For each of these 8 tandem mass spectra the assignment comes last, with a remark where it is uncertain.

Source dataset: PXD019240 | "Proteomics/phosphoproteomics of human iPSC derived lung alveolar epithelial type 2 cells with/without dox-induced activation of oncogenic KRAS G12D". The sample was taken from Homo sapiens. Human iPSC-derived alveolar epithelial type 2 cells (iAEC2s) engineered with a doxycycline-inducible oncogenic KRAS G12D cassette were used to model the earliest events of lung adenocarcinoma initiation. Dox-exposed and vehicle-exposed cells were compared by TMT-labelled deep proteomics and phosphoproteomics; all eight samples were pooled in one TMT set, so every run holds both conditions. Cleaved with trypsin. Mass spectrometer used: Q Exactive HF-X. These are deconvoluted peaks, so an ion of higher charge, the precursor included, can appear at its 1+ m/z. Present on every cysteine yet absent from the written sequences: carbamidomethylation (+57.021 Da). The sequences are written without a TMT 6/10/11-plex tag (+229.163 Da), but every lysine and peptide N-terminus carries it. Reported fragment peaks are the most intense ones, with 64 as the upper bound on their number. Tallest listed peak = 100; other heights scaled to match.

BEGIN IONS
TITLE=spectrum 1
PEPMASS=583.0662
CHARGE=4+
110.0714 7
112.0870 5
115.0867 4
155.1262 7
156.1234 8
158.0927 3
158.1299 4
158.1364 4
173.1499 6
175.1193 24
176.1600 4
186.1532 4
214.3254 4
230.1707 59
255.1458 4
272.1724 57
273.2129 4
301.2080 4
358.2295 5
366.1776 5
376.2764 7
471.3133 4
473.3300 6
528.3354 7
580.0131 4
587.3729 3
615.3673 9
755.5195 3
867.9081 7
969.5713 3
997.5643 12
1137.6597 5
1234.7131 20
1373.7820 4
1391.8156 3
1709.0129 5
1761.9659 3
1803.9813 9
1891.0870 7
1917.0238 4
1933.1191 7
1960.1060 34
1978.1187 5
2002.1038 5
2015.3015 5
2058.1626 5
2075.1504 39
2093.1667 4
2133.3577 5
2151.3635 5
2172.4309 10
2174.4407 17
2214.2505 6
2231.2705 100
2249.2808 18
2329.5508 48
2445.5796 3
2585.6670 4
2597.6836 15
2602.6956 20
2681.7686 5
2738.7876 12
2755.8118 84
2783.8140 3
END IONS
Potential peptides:
1) AGLGSPERPPKTSPGS[Phospho]PR (medium)
2) AGLGSPERPPKTS[Phospho]PGSPR (very low)
Too few site-determining ions to place the modification firmly.
Organism: Homo sapiens
Fragment ions (first sequence): 112.0870 immonium R-NH3, 158.0927 y1-NH3, 175.1193 y1, 230.1707 whole tag, 255.1458 y2-NH3, 272.1724 y2, 273.2129 a1, 301.2080 b1, 358.2295 b2, 471.3133 b3, 528.3354 b4, 587.3729 a5, 615.3673 b5, 969.5713 a8, 997.5643 b8, 1137.6597 y9-H3PO4, 1234.7131 y10-H3PO4, 1891.0870 b15, 1960.1060 b16-H3PO4

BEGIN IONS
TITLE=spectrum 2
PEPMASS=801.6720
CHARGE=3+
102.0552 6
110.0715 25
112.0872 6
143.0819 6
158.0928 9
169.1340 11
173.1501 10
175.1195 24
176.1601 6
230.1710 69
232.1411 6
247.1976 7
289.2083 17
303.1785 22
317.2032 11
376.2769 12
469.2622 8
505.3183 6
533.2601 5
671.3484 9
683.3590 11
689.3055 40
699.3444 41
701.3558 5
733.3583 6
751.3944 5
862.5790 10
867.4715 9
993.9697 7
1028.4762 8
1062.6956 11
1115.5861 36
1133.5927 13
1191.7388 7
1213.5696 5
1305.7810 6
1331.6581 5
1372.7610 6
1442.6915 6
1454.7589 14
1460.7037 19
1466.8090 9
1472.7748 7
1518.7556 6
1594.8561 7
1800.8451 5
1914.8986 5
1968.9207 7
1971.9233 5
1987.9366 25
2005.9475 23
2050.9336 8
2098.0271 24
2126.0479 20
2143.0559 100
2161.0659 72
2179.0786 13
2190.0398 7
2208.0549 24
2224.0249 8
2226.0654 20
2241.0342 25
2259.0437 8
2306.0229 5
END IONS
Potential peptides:
1) SM[Oxidation]S[Phospho]VDETDKS[Phospho]PCEAGR (fairly high)
2) SM[Oxidation]S[Phospho]VDET[Phospho]DKSPCEAGR (very low)
Too few site-determining ions to place the modification firmly.
Monoisotopic mass: 2401.9938 Da | Organism: Homo sapiens
Fragment ions (first sequence): 102.0552 immonium E, 112.0872 immonium R-NH3, 158.0928 y1-NH3, 175.1195 y1, 230.1710 whole tag, 232.1411 y2, 289.2083 a1, 303.1785 y3, 317.2032 b1, 533.2601 b3-H3PO4, 689.3055 y6, 1115.5861 y8-H3PO4, 1213.5696 y8, 1331.6581 y10-H3PO4, 1460.7037 y11-H3PO4

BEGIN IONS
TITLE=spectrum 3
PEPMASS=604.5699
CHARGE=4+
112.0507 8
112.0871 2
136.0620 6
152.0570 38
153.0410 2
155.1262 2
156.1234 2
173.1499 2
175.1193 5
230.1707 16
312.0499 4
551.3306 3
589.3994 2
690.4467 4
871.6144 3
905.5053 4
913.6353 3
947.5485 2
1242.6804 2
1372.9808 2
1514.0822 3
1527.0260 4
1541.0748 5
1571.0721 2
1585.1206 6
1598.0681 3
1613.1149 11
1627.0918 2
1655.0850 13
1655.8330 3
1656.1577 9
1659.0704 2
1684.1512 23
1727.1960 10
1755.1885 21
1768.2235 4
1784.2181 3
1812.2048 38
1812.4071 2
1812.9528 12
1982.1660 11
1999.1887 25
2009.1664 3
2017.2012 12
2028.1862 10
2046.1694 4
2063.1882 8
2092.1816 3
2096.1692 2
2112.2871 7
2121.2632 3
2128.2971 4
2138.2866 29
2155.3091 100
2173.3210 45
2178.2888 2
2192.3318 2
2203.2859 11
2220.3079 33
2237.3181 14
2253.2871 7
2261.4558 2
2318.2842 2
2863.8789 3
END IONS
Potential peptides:
1) AVKRPASM[Oxidation]Y[Phospho]S[Phospho]TGKR (very low)
2) AVKRPAS[Phospho]M[Oxidation]Y[Phospho]STGKR (very low)
3) AVKRPAS[Phospho]M[Oxidation]YS[Phospho]TGKR (very low)
Too few site-determining ions to place the modification firmly.
Organism: Homo sapiens
Fragment ions (first sequence): 112.0871 immonium R-NH3, 175.1193 y1, 230.1707 whole tag, 589.3994 y3, 690.4467 y4, 913.6353 b4

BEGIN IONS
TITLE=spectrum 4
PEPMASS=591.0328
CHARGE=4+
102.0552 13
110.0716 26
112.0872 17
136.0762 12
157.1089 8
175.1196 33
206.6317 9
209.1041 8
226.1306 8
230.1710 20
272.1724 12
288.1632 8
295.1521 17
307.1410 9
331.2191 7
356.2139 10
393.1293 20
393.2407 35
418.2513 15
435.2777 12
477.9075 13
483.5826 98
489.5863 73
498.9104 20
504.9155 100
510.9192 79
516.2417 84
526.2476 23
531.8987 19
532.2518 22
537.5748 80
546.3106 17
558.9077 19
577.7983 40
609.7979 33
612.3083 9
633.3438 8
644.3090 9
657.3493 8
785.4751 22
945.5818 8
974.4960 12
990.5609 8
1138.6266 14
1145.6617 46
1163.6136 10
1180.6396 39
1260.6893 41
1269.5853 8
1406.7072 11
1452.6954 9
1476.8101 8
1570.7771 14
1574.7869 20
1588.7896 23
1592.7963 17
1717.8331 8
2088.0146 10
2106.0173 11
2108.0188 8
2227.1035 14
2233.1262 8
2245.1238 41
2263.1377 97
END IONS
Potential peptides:
1) TSQEGS[Phospho]SDDAERKQER (low)
2) TSQEGSS[Phospho]DDAERKQER (very low)
Too few site-determining ions to place the modification firmly.
Organism: Homo sapiens
Fragment ions (first sequence): 102.0552 immonium E, 112.0872 immonium R-NH3, 157.1089 y1-H2O, 175.1196 y1, 230.1710 whole tag, 331.2191 b1, 418.2513 b2, 546.3106 b3, 657.3493 b4-H2O, 945.5818 y5, 1145.6617 y7, 1260.6893 y8, 1588.7896 y12-H3PO4, 1717.8331 y13-H3PO4

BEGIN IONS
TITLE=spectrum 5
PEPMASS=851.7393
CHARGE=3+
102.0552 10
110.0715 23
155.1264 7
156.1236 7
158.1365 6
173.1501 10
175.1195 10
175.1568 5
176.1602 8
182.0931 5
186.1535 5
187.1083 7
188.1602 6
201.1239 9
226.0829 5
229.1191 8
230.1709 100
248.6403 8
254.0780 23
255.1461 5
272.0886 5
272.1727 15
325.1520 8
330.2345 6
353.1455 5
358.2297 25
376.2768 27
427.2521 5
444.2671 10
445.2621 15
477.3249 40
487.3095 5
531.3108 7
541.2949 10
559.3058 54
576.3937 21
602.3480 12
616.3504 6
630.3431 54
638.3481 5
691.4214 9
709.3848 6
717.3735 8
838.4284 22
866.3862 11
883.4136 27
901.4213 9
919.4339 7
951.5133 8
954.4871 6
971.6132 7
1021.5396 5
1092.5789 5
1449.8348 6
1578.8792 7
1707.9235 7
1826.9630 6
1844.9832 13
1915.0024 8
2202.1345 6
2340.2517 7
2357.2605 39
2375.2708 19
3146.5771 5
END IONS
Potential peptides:
1) VDHGAEIITQS[Phospho]PGRS[Phospho]SVASPR (very low)
2) VDHGAEIITQS[Phospho]PGRSSVAS[Phospho]PR (very low)
3) VDHGAEIIT[Phospho]QS[Phospho]PGRSSVASPR (very low)
4) VDHGAEIIT[Phospho]QSPGRS[Phospho]SVASPR (very low)
Too few site-determining ions to place the modification firmly.
Fragment ions (first sequence): 102.0552 immonium E, 110.0715 immonium H, 175.1195 y1, 230.1709 whole tag, 255.1461 y2-NH3, 272.1727 y2, 444.2671 b2, 638.3481 b4, 709.3848 b5, 838.4284 b6, 951.5133 b7

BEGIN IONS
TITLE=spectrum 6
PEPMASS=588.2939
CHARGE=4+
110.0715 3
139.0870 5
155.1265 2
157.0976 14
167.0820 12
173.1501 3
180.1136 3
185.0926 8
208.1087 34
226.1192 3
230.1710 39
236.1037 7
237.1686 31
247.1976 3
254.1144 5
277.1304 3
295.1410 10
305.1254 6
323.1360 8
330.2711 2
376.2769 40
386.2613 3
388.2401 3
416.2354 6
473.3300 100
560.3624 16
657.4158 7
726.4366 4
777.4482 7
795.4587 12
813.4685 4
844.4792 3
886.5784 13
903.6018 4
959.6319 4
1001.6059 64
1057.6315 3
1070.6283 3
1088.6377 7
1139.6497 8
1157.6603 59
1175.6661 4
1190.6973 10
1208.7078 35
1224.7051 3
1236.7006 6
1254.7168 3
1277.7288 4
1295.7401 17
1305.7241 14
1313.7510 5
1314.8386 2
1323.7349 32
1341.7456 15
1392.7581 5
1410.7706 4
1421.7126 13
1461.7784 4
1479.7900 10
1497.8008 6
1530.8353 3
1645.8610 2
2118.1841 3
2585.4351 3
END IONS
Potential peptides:
1) GEIKDSSPS[Phospho]SS[Phospho]PSPK (low)
2) GEIKDSS[Phospho]PSSS[Phospho]PSPK (very low)
3) GEIKDSSPS[Phospho]S[Phospho]SPSPK (very low)
Too few site-determining ions to place the modification firmly.
Organism: Homo sapiens
Fragment ions (first sequence): 157.0976 internal-SP-CO, 167.0820 internal-SP-H2O, 185.0926 internal-SP, 230.1710 whole tag, 237.1686 y2²⁺, 376.2769 y1, 388.2401 a2, 416.2354 b2, 473.3300 y2, 560.3624 y3, 657.4158 y4, 726.4366 y5-H3PO4, 813.4685 y6-H3PO4, 886.5784 b4, 1001.6059 b5, 1070.6283 b6-H2O, 1088.6377 b6, 1157.6603 b7-H2O, 1175.6661 b7, 1254.7168 b8-H2O, 1341.7456 b9-H3PO4, 1421.7126 b9-H2O

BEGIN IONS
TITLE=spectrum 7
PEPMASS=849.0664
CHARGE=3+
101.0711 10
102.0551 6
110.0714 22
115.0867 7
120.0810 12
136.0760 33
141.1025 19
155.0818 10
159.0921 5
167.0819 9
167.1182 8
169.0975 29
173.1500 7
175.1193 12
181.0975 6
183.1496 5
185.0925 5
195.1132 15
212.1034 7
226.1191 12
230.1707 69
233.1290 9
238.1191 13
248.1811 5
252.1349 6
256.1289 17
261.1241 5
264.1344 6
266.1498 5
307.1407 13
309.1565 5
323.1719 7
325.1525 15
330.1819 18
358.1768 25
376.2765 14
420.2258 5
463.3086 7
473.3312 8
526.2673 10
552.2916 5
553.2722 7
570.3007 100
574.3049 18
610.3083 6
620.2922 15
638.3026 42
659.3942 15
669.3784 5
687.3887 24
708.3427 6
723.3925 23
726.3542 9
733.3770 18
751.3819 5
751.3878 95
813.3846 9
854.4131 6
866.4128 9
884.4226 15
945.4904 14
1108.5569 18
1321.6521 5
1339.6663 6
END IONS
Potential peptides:
1) SM[Oxidation]SSIPPYPASSLASSS[Phospho]PPGSGR (medium)
2) SM[Oxidation]SSIPPYPASSLASS[Phospho]SPPGSGR (very low)
Too few site-determining ions to place the modification firmly.
Organism: Homo sapiens
Fragment ions (first sequence): 136.0760 immonium Y, 141.1025 internal-PA-CO, 155.0818 internal-PG, 167.1182 internal-PP-CO, 169.0975 internal-PA, 175.1193 y1, 195.1132 internal-PP, 230.1707 whole tag, 233.1290 internal-PY-CO, 238.1191 internal-PAS-H2O, 252.1349 internal-PPG, 256.1289 internal-PAS, 261.1241 internal-PY, 358.1768 internal-PPY, 526.2673 internal-PPYPA, 552.2916 y6-H2O, 553.2722 y6-NH3, 570.3007 y6, 574.3049 b4-CH4SO, 610.3083 a4, 620.2922 b4-H2O, 638.3026 b4, 687.3887 b5-CH4SO, 723.3925 a5, 726.3542 y8-H3PO4, 733.3770 b5-H2O, 751.3878 b5, 813.3846 y9-H3PO4, 884.4226 y10-H3PO4, 945.4904 b7, 1108.5569 b8, 1339.6663 y15-H3PO4

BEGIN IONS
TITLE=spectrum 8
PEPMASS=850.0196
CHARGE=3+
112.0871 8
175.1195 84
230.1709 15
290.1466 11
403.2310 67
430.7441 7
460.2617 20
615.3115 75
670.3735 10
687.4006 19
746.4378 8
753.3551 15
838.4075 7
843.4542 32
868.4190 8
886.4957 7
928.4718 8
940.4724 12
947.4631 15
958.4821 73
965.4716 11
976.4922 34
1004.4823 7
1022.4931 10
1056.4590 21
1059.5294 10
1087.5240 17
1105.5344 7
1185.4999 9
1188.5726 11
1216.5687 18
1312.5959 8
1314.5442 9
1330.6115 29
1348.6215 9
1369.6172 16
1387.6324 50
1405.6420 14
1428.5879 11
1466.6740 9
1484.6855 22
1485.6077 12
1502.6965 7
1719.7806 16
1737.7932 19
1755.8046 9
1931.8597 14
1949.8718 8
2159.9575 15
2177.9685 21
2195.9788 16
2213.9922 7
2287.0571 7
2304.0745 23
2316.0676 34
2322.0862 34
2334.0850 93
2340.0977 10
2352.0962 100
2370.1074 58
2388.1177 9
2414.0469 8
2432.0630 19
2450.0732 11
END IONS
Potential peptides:
1) TEARS[Phospho]SDEENGPPSS[Phospho]PDLDR (low)
2) TEARSS[Phospho]DEENGPPSS[Phospho]PDLDR (very low)
3) TEARS[Phospho]SDEENGPPS[Phospho]SPDLDR (very low)
Too few site-determining ions to place the modification firmly.
Organism: Homo sapiens
Fragment ions (first sequence): 112.0871 immonium R-NH3, 175.1195 y1, 230.1709 whole tag, 290.1466 y2, 403.2310 y3, 460.2617 b2, 615.3115 y5, 670.3735 b4-NH3, 687.4006 b4, 843.4542 b6-H3PO4, 868.4190 y8-H3PO4, 958.4821 b7-H3PO4, 965.4716 y9-H3PO4, 1022.4931 y10-H3PO4, 1056.4590 b7, 1087.5240 b8-H3PO4, 1185.4999 b8, 1216.5687 b9-H3PO4, 1314.5442 b9, 1330.6115 b10-H3PO4, 1387.6324 b11-H3PO4, 1428.5879 b10, 1484.6855 b12-H3PO4, 1485.6077 b11